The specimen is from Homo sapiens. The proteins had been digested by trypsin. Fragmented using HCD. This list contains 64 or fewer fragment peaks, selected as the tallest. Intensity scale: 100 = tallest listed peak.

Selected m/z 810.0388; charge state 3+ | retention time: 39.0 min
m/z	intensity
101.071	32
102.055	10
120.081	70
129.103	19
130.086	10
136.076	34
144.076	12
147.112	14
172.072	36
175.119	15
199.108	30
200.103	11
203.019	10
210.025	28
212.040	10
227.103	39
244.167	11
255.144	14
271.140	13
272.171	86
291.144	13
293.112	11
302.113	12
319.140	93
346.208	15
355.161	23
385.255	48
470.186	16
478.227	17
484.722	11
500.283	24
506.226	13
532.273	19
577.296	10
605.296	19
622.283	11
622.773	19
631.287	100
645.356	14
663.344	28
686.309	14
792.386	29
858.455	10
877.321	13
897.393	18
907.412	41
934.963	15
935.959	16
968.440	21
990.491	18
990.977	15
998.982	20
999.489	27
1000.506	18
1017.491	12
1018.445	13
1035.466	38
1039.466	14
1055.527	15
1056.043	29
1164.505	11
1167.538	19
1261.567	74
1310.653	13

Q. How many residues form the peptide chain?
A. 21 residues.

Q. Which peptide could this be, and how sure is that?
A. VGQ[Deamidated]GYVYEAAQPEQDEYDIPR
Probability: 99%

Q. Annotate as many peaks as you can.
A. Q immonium at 101.071; E immonium at 102.055; a2 at 129.103; Y immonium at 136.076; y1 at 175.119; int(PE-CO) at 199.108; int(AQ) at 200.103; int(PE) at 227.103; y2-NH3 at 255.144; int(AAQ) at 271.140; y2 at 272.171; int(YE) at 293.112; int(QPE) at 355.161; y3 at 385.255; int(PEQD) at 470.186; a5 at 478.227; y4 at 500.283; b5 at 506.226; a6 at 577.296; b6 at 605.296; y10-H2O(2+) at 622.283; y10-NH3(2+) at 622.773; y10(2+) at 631.287; y5 at 663.344; y11-H2O(2+) at 686.309; y6 at 792.386; b8 at 897.393; y7 at 907.412; b9 at 968.440; y8-NH3 at 1018.445; y8 at 1035.466; b10 at 1039.466; y9 at 1164.505; b11 at 1167.538; y10 at 1261.567

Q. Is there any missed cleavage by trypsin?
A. None were missed.

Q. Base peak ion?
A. Peak m/z 631.287 -> y10(2+): the last 10 residues (PEQDEYDIPR), charge 2+.